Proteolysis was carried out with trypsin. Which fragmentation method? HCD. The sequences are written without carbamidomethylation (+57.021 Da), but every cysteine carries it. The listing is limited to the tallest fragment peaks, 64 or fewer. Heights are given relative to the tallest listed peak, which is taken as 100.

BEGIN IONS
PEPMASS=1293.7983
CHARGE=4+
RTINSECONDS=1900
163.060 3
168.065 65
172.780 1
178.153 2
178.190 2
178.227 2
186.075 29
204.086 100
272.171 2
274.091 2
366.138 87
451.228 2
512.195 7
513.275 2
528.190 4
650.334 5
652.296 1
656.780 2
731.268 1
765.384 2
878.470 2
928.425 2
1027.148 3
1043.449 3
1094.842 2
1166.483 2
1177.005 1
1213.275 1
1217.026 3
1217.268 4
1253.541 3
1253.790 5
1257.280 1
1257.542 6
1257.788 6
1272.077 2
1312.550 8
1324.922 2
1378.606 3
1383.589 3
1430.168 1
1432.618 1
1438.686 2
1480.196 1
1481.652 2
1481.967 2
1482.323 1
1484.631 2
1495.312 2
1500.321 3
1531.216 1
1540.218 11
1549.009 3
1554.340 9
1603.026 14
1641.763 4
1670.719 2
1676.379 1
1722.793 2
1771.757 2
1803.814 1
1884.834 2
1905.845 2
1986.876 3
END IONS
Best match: AEIHGGSLIN(+2295.82)LTWTAPGDDYDHGTAHK (good, 90%)
Mods: an N-glycan of composition HexNAc5Hex7Fuc1 on N10
Mass error: -2.5 ppm
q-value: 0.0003
Neutral mass: 5171.164 Da
Residues whose order the peaks leave open: A1-H4, G5-S7, P16-D18, Y20-D21, G23-K27
Explained peaks:
oxonium HexNAc-2H2O	168.065
oxonium HexNAc-H2O	186.075
oxonium HexNAc	204.086
oxonium HexHexNAc	366.138
b4	451.228
oxonium HexHexNAcFuc	512.195
y5	513.275
oxonium Hex2HexNAc	528.190
y6	650.334
b7	652.296
y12^2	656.780
b8	765.384
b9	878.470
y8	928.425
Y1^3	1027.148
y9	1043.449
Y2^3	1094.842
y12	1312.550
y13	1383.589
Y0^2	1438.686
y14	1484.631
Y1^2	1540.218
Y2^2	1641.763
y15	1670.719
Y3^2	1722.793
y16	1771.757
Y4^2	1803.814
y17	1884.834